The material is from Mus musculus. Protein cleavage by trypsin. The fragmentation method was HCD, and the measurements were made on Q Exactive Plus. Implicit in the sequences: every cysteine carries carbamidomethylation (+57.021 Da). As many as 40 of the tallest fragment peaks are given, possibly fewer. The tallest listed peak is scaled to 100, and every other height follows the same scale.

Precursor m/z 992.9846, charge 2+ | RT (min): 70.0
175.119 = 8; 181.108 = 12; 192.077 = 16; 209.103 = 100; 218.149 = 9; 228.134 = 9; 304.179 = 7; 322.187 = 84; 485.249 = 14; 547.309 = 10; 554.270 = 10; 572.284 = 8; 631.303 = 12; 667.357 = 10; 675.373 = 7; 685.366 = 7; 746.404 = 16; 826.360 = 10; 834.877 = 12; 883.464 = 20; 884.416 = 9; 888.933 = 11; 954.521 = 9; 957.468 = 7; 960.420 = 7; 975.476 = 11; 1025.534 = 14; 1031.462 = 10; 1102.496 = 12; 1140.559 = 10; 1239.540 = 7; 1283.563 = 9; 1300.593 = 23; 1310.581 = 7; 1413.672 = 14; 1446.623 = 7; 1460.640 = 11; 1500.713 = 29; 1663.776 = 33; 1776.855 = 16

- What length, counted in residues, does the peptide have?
  18 residues long.

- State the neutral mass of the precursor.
  Take the m/z, subtract 1.00728, multiply what remains by 2, and you get 1983.955 Da.

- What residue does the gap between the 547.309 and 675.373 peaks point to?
  Measured gap 128.064 versus residue mass 128.059: a match to glutamine (Q).

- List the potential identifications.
  AHLYSLCDAAHAQTEVAK (confident)

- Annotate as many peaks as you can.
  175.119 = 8 unknown; 181.108 = 12 a2+; 192.077 = 16 unknown; 209.103 = 100 b2+; 218.149 = 9 y2+; 228.134 = 9 unknown; 304.179 = 7 b3-H2O+; 322.187 = 84 b3+; 485.249 = 14 b4+; 547.309 = 10 y5+; 554.270 = 10 b5-H2O+; 572.284 = 8 b5+; 631.303 = 12 unknown; 667.357 = 10 b6-H2O+; 675.373 = 7 y6+; 685.366 = 7 b6+; 746.404 = 16 y7+; 826.360 = 10 b15-NH3++; 834.877 = 12 b15++; 883.464 = 20 y8+; 884.416 = 9 b16++; 888.933 = 11 y16++; 954.521 = 9 unknown; 957.468 = 7 y17++; 960.420 = 7 b8+; 975.476 = 11 unknown; 1025.534 = 14 y10+; 1031.462 = 10 b9+; 1102.496 = 12 b10+; 1140.559 = 10 y11+; 1239.540 = 7 b11+; 1283.563 = 9 y12-NH3+; 1300.593 = 23 y12+; 1310.581 = 7 b12+; 1413.672 = 14 y13+; 1446.623 = 7 unknown; 1460.640 = 11 unknown; 1500.713 = 29 y14+; 1663.776 = 33 y15+; 1776.855 = 16 y16+

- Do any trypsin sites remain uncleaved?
  It has none.

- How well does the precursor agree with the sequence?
  Computed m/z 992.9809, giving +3.7 ppm error.

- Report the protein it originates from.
  Mitochondrial import receptor subunit TOM70 (Tomm70, Q9CZW5), residues 585 to 602 (shared; other genes: 1).

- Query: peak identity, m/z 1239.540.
  m/z 1239.540: b11+, the first 11 residues (AHLYSLCDAAH), charge 1+.